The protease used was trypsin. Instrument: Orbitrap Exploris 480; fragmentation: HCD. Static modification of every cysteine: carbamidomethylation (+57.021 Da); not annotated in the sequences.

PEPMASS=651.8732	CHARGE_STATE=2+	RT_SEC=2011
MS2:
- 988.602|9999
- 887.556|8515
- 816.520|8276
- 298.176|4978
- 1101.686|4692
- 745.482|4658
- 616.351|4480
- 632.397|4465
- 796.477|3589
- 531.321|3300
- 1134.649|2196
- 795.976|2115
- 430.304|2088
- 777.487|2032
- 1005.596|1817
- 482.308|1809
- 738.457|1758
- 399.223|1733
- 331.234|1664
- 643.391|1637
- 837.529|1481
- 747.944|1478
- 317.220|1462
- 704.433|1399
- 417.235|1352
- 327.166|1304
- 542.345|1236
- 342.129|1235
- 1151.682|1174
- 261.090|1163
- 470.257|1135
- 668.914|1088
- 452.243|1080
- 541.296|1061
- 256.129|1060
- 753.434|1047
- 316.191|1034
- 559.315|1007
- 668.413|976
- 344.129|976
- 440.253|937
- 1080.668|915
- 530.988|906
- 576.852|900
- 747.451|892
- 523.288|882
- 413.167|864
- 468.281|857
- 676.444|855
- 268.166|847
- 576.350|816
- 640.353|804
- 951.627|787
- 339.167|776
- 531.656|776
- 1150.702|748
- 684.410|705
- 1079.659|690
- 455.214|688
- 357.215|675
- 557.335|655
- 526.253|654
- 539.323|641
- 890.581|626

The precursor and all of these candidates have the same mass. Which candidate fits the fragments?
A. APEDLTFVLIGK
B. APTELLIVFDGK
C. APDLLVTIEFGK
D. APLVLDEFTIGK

Answer: A (APEDLTFVLIGK). The counts of b and y ions that match are 10 for A, 2 for B, 2 for C and 3 for D.

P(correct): 0.90
Fragment assignments: 317.220 [y3]; 413.167 [b4]; 430.304 [y4]; 526.253 [b5]; 559.315 [y10-NH3 2+]; 616.351 [y11 2+]; 676.444 [y6]; 777.487 [y7]; 890.581 [y8]; 1005.596 [y9]; 1134.649 [y10]